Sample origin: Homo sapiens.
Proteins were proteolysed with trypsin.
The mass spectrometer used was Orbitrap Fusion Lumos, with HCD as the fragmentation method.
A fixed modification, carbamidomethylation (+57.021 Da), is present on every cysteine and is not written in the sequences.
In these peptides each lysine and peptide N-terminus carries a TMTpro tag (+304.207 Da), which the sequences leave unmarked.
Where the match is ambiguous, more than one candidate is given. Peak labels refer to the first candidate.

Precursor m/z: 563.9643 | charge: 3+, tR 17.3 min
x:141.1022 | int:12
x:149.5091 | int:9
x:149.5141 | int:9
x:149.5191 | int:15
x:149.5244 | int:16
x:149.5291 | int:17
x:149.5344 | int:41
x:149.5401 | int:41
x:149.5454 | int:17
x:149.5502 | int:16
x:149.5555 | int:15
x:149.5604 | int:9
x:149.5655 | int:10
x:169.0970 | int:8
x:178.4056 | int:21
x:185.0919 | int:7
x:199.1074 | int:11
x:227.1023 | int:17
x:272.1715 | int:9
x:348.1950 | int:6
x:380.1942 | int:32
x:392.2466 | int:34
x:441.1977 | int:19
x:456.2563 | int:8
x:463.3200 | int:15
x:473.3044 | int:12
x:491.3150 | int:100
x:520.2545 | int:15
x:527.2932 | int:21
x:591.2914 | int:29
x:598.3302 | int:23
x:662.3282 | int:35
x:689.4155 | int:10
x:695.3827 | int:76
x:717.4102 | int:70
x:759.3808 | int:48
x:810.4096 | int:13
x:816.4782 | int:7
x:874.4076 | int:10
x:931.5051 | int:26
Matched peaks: 272.1715: y2 | 520.2545: y4 | 591.2914: y5 | 662.3282: y6 | 759.3808: y7 | 380.1942: y7²⁺ | 874.4076: y8 | 392.2466: b1 | 491.3150: b2 | 717.4102: b4 | 816.4782: b5 | 931.5051: b6 | 456.2563: y4-CH4SO | 527.2932: y5-CH4SO | 598.3302: y6-CH4SO | 695.3827: y7-CH4SO | 348.1950: y7-CH4SO²⁺ | 810.4096: y8-CH4SO | 473.3044: b2-H2O | 463.3200: a2 | 689.4155: a4 | 141.1022: int. PA-CO | 169.0970: int. PA | 199.1074: int. PE-CO | 227.1023: int. PE | 441.1977: int. PEVD
Putative peptide: SVPEVDPAATM[Oxidation]PR (prob. 99%)
PTMs: oxidation on M11 | Formula: C66[13C]7H121N17[15N]2O24S | Monoisotopic mass: 1688.8728 Da | Precursor mass error: -1.0 ppm | Explained intensity: 73% | Bond coverage: 9 of 12 | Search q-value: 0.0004 | Taxon: Homo sapiens | Observed mass: 1688.871 Da | Order not fixed by the main ion series: P3-E4, T10-M11, P12-R13